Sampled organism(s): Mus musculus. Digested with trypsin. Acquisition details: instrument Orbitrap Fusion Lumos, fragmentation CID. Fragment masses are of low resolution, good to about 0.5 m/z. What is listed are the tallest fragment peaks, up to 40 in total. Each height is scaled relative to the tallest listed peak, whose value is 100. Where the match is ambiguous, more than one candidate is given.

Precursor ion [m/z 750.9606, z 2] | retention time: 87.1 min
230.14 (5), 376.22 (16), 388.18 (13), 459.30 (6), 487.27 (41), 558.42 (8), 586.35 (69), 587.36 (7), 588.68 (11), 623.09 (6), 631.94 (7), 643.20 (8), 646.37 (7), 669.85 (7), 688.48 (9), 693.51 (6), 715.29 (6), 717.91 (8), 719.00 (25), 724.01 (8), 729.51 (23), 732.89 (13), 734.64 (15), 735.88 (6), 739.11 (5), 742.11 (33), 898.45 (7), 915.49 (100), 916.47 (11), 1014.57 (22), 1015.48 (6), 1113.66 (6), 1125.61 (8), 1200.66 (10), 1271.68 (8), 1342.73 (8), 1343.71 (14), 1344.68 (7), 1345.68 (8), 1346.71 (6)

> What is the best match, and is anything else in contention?
(+229.16)-ASVVPTANGVK(+229.16)
Confidence: very high

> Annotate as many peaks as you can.
y1 376.22
b2 388.18
a3 459.30
b3 487.27
a4 558.42
b4 586.35
b4 isotope 587.36
y4 646.37
p-H2O++ 742.11
y7-NH3 898.45
y7 915.49
y7 isotope 916.47
y8 1014.57
y8 isotope 1015.48
y9 1113.66
b10 1125.61
y10 1200.66

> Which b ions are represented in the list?
b2, b3, b4 and b10.

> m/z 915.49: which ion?
m/z 915.49 is due to y7, that is, the last 7 residues (PTANGVK), charge 1+.

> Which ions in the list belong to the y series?
y1, y4, y7, y8, y9 and y10.

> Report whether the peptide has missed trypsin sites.
Count: 0.